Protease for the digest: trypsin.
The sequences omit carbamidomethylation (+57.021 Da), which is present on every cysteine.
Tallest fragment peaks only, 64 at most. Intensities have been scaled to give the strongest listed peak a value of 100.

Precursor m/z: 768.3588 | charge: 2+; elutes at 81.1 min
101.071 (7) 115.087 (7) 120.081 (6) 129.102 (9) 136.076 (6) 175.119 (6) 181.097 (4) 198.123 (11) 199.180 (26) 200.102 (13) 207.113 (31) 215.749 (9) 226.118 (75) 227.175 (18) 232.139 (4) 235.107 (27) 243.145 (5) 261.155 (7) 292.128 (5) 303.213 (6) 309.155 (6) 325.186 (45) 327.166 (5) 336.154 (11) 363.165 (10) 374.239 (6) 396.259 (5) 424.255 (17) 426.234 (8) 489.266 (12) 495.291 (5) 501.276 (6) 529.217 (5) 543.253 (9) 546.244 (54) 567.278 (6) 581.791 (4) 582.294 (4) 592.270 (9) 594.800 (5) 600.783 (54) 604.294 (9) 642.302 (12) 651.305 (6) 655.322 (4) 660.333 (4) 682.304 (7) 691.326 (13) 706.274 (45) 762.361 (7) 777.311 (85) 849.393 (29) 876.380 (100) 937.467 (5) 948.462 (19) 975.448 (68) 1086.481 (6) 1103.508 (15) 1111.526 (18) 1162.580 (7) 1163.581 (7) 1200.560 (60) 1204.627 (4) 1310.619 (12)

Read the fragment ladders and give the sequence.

A neutral mass of 1534.703 Da follows from the precursor at m/z 768.3588 with charge 2+.

In the y series, reading runs from the C-terminus and begins at water plus a proton (19.018):
y1 175.119: +156.101 = R
y2 232.139: +57.020 = G
y? 546.244: +314.105 = a gap (residues unknown)
y? 706.274: +160.030 = C(+57.02)
y? 777.311: +71.037 = A
y? 876.380: +99.069 = V
y? 975.448: +99.068 = V
y? 1103.508: +128.060 = Q
y? 1200.560: +97.052 = P
Final y -> MH+: 335.15 = a gap (residues unknown)

The b series goes from the N-terminus, and its starting value is a proton (1.007):
b2 235.107: +234.100 = possibly A + Y, or F + S, or H + P
b3 336.154: +101.047 = T
b? 660.333: +324.179 = a gap (residues unknown)

The steps fix [234.100 Da]TPQVVAC[314.105 Da]GR, where a mass stands for residues that they leave open.

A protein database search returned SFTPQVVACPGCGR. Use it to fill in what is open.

SF weighs 234.100, for the gap of 234.100.
PGC[Carbamidomethyl] weighs 314.105, for the gap of 314.105.
Its calculated mass is 1534.702 Da, and the precursor gives 1534.703.

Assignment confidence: confident, 99%
Peak identities: 175.119 is y1, 232.139 is y2, 546.244 is y5, 706.274 is y6, 777.311 is y7, 876.380 is y8, 975.448 is y9, 1103.508 is y10, 1200.560 is y11, 600.783 is y11++, 651.305 is y12++, 235.107 is b2, 336.154 is b3, 660.333 is b6, 529.217 is y5-NH3, 1086.481 is y10-NH3, 592.270 is y11-NH3++, 642.302 is y12-H2O++, 543.253 is b5-H2O, 207.113 is a2, 198.123 is int. PQ-CO, 226.118 is int. PQ, 309.155 is int. TPQ-H2O, 325.186 is int. PQV, 327.166 is int. TPQ, 424.255 is int. PQVV, 426.234 is int. TPQV, 495.291 is int. PQVVA, 655.322 is int. PQVVAC, 101.071 is imm Q, 120.081 is imm F